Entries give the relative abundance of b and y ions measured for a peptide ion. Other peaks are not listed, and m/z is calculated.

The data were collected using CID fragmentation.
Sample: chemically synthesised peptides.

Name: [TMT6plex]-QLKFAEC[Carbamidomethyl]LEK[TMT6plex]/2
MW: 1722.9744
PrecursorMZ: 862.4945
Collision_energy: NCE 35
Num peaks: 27
358.229 3 b1
376.276 100 y1
454.241 2 y5(2+)
471.313 6 b2
473.782 23 b6(2+)
489.760 29 y6(2+)
505.318 11 y2
553.797 3 b7(2+)
563.294 2 y7(2+)
599.408 9 b3
610.339 7 b8(2+)
618.402 17 y3
627.342 11 y8(2+)
674.860 28 b9(2+)
683.884 9 y9(2+)
746.476 8 b4
778.433 16 y4
817.513 24 b5
907.476 2 y5
946.556 5 b6
978.513 4 y6
1106.587 8 b7
1125.581 8 y7
1219.671 7 b8
1253.676 14 y8
1348.713 43 b9
1366.760 15 y9

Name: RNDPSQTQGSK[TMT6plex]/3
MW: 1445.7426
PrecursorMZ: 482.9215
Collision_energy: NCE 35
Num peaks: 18
324.698 13 y4(2+)
349.664 4 b6(2+)
375.221 30 y5(2+)
376.276 26 y1
386.178 13 b3
400.188 43 b7(2+)
439.251 4 y6(2+)
463.308 30 y2
464.218 96 b8(2+)
492.728 26 b9(2+)
520.329 100 y3
531.293 6 y8(2+)
536.244 23 b10(2+)
570.263 6 b5
648.388 13 y4
698.322 30 b6
749.435 2 y5
799.369 11 b7

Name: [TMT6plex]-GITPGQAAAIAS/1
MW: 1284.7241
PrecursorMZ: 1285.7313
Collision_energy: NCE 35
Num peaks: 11
400.276 3 b2
501.323 19 b3
655.398 3 b5
783.456 25 b6
785.415 9 y9
854.493 27 b7
886.463 3 y10
925.530 40 b8
996.568 82 b9
1109.652 100 b10
1180.689 68 b11

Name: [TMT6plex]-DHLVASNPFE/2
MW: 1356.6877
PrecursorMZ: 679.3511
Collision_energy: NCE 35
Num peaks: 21
295.129 7 y2
345.197 5 b1
383.226 7 b5(2+)
392.182 63 y3
426.742 3 b6(2+)
482.256 6 b2
483.764 21 b7(2+)
506.225 10 y4
507.256 4 y9(2+)
532.290 50 b8(2+)
593.257 8 y5
595.340 14 b3
605.825 41 b9(2+)
664.294 17 y6
694.409 35 b4
763.362 6 y7
765.446 28 b5
852.478 15 b6
876.446 2 y8
966.521 100 b7
1013.505 2 y9

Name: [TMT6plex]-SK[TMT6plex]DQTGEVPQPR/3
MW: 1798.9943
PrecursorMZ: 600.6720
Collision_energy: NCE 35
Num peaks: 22
175.119 1 y1
272.172 3 y2
337.734 3 b2(2+)
395.247 100 b3(2+)
459.276 6 b4(2+)
497.283 9 y4
509.800 6 b5(2+)
538.311 10 b6(2+)
563.778 2 y10(2+)
596.352 5 y5
602.832 7 b7(2+)
652.367 16 b8(2+)
700.893 2 b9(2+)
725.394 2 y6
742.407 3 y11(2+)
764.922 16 b10(2+)
782.416 5 y7
789.487 2 b3
813.449 7 b11(2+)
883.463 3 y8
1011.522 19 y9
1303.726 1 b8

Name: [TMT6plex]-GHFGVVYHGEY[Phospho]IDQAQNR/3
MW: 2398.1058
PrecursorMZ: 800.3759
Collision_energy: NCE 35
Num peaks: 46
286.163 2 b3(2+)
287.192 2 b1
289.162 3 y2
314.674 17 b4(2+)
364.208 28 b5(2+)
366.175 1 y6(2+)
413.742 25 b6(2+)
417.220 6 y3
424.251 16 b2
488.258 17 y4
495.274 11 b7(2+)
544.232 2 y8(2+)
563.803 25 b8(2+)
571.319 9 b3
592.314 20 b9(2+)
608.753 4 y9(2+)
616.316 78 y5
628.340 15 b4
637.264 5 y10(2+)
656.835 46 b10(2+)
705.794 42 y11(2+)
727.409 45 b5
731.343 30 y6
778.350 40 b11(2+)
787.325 15 y12(2+)
826.477 57 b6
834.892 9 b12(2+)
836.859 11 y13(2+)
844.427 21 y7
892.406 100 b13(2+)
914.904 6 y15(2+)
956.435 19 b14(2+)
988.439 9 y16(2+)
989.541 80 b7
991.954 14 b15(2+)
1055.983 5 b16(2+)
1056.968 8 y17(2+)
1087.457 23 y8
1113.004 11 b17(2+)
1126.599 13 b8
1183.621 1 b9
1216.499 6 y9
1273.521 64 y10
1312.664 4 b10
1410.580 7 y11
1573.643 4 y12

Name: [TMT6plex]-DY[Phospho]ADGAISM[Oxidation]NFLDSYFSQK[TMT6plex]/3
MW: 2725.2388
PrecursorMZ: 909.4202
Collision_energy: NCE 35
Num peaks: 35
296.187 1 y3(2+)
345.197 5 b1
376.276 45 y1
494.769 2 y6(2+)
504.334 20 y2
552.282 2 y7(2+)
588.227 7 b2
591.366 54 y3
608.824 3 y8(2+)
659.264 11 b3
738.435 79 y4
739.380 27 y10(2+)
774.291 18 b4
812.898 34 y11(2+)
831.312 14 b5
856.414 63 y12(2+)
901.498 22 y5
902.349 11 b6
948.474 5 y14(2+)
976.985 9 y15(2+)
988.530 24 y6
1015.434 100 b7
1034.498 3 y16(2+)
1070.017 15 y17(2+)
1102.466 12 b8
1103.557 43 y7
1191.532 38 y18(2+)
1216.641 21 y8
1249.501 14 b9
1363.544 8 b10
1477.752 3 y10
1510.612 9 b11
1623.696 5 b12
1624.788 4 y11
1738.723 3 b13

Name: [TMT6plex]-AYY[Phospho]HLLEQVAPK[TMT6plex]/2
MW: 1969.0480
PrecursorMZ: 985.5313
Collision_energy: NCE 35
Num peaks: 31
301.207 5 b1
376.276 32 y1
464.271 3 b2
473.328 100 y2
535.767 1 b6(2+)
544.366 36 y3
563.855 5 y8(2+)
600.289 3 b7(2+)
643.434 13 y4
664.318 5 b8(2+)
707.300 9 b3
713.852 5 b9(2+)
749.371 2 b10(2+)
753.900 7 y10(2+)
771.493 17 y5
797.897 3 b11(2+)
835.431 6 y11(2+)
844.359 15 b4
900.535 23 y6
957.443 93 b5
1013.619 18 y7
1070.527 21 b6
1126.703 9 y8
1199.570 33 b7
1263.762 9 y9
1327.629 22 b8
1426.697 51 b9
1497.734 79 b10
1506.792 3 y10
1594.787 3 b11
1669.855 4 y11

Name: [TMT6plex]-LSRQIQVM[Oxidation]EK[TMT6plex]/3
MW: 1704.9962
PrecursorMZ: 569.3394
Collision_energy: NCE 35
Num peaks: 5
376.276 100 y1
478.298 100 b6(2+)
505.318 100 y2
527.832 50 b7(2+)
652.354 50 y3

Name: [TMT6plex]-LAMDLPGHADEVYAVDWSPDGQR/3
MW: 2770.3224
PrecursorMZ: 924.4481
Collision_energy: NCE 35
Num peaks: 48
343.254 7 b1
360.199 26 y3
414.291 4 b2
423.199 2 y7(2+)
475.226 11 y4
480.712 2 y8(2+)
530.246 4 y9(2+)
545.332 5 b3
565.765 2 y10(2+)
572.279 53 y5
625.824 33 b10(2+)
647.297 5 y11(2+)
659.311 61 y6
690.345 61 b11(2+)
696.831 7 y12(2+)
739.879 75 b12(2+)
761.352 11 y13(2+)
773.443 96 b5
818.866 9 y14(2+)
821.411 16 b13(2+)
845.390 86 y7
854.384 14 y15(2+)
856.929 100 b14(2+)
870.496 16 b6
906.464 95 b15(2+)
927.517 12 b7
951.424 11 y17(2+)
960.417 77 y8
963.977 2 b16(2+)
999.951 74 y18(2+)
1057.017 65 b17(2+)
1059.485 58 y9
1064.576 18 b8
1114.006 14 y20(2+)
1130.522 47 y10
1135.613 11 b9
1149.059 7 b19(2+)
1179.526 12 y21(2+)
1215.045 14 y22(2+)
1235.083 7 b21(2+)
1250.640 7 b10
1293.586 58 y11
1299.113 21 b22(2+)
1392.654 18 y12
1478.751 4 b12
1521.697 11 y13
1636.724 7 y14
1707.761 5 y15